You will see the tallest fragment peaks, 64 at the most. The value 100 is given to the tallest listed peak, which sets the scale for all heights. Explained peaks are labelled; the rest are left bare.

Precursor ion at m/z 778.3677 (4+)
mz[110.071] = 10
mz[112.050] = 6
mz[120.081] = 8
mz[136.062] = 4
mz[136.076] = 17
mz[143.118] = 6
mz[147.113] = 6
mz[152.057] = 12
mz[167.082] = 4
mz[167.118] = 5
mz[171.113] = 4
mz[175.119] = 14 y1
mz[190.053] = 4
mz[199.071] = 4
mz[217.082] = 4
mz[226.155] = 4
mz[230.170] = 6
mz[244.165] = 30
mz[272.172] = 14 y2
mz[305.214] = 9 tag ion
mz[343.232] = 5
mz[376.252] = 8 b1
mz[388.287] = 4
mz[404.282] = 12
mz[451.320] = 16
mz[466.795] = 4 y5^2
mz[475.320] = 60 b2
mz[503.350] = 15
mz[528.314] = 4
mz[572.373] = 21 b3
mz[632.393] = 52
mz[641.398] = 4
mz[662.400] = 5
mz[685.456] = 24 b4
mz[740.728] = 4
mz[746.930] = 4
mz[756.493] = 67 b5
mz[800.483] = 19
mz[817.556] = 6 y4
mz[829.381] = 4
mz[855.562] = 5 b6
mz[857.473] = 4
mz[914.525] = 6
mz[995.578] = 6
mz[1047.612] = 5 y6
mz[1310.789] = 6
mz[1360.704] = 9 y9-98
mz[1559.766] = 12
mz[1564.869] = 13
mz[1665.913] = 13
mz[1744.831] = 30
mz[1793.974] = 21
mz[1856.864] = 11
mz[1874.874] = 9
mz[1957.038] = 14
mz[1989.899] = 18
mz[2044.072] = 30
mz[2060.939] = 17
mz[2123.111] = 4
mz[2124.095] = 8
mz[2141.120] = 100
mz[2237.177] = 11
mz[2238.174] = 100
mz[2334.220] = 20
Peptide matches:
1. [TMTpro]-AVPIAVADEGES[Phospho]ES[Phospho]EDDDLK[TMTpro]PR: 0.99
Molecular formula: C113[13C]14H208N28[15N]4O53P2; Error: +0.8 ppm; Intensity explained: 25%; From protein: Ubiquitin carboxyl-terminal hydrolase (Usp20, A6JU13); Species: Rattus norvegicus; Observed mass: 3109.442 Da; Order taken from the database: A7-D16, L19-K20

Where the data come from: Organism: Rattus norvegicus. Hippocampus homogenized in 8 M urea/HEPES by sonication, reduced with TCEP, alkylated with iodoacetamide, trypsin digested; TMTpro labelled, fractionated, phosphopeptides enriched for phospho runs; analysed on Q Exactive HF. Conditions of this sample: material: hippocampus; time: young adult (8 weeks old at start); extract: phosphopeptide enrichment; tmt mix: ethanol gavage and water gavage rats; fraction: 10. Peptides were generated by digestion with trypsin. Mass spectrometer used: Q Exactive HF.